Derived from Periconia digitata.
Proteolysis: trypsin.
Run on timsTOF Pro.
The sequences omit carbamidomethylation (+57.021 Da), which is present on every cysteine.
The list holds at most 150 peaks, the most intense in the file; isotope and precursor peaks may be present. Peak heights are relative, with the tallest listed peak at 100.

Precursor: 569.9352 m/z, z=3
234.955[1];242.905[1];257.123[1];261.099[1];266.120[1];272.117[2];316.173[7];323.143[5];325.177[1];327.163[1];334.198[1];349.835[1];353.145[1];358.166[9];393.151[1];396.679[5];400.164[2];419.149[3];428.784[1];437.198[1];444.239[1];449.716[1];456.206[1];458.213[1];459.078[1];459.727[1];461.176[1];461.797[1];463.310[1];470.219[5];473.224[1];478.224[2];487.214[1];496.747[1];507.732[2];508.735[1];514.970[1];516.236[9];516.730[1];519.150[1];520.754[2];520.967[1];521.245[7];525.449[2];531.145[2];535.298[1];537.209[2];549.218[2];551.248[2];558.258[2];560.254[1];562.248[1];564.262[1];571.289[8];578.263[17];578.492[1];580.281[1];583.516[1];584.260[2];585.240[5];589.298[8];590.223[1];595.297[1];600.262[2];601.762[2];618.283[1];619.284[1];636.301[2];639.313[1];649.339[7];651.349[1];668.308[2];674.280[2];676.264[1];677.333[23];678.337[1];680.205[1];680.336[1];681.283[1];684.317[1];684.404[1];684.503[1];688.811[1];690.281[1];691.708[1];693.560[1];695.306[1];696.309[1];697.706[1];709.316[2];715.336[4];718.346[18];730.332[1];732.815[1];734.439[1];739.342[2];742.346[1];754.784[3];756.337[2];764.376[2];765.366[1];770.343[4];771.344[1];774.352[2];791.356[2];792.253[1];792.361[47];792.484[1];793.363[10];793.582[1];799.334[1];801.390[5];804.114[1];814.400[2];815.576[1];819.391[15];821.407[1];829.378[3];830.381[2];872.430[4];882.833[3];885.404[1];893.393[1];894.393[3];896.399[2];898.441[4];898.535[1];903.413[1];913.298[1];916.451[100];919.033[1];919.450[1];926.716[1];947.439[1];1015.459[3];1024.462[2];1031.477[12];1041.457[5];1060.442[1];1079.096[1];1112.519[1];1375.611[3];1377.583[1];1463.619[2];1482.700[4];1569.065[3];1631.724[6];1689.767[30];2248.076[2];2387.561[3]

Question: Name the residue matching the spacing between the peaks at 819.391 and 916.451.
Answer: They sit 97.060 apart, and that matches proline (P) (residue mass 97.053).

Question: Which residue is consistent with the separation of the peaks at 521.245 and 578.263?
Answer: Spacing 57.018 -> glycine (G), residue mass 57.021.

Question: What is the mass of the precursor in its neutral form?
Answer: Neutral mass: 1706.784 Da; formula: (m/z − 1.00728) × 3.

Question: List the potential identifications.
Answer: AHNPTGVDPTEQQWK (firm)

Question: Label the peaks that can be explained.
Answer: 916.451 is y7, 792.361 is b8, 677.333 is b7, 718.346 is y5, 578.263 is b6, 819.391 is y6, 1031.477 is y8, 793.363 is b8 isotope, 516.236 is y8++, 589.298 is y4, 521.245 is b5, 649.339 is a7, 470.219 is int PTGVD, 801.390 is y6-H2O, 323.143 is b3, 396.679 is b8++, 898.441 is y7-H2O, 1482.700 is y13-NH3, 770.343 is int PTEQQW, 1375.611 is b13, 507.732 is y8-NH3++, 774.352 is b8-H2O, 584.260 is int PTEQQ, 551.248 is b11-H2O++, 636.301 is y11-NH3++, 487.214 is b10-NH3++, 684.317 is y12-H2O++, 1112.519 is y9-H2O, 456.206 is int PTEQ, 560.254 is b11++, 564.262 is precursor-NH3+++, 449.716 is y7-H2O++, 257.123 is int QQ, 678.337 is b7 isotope, 771.344 is int PTEQQW isotope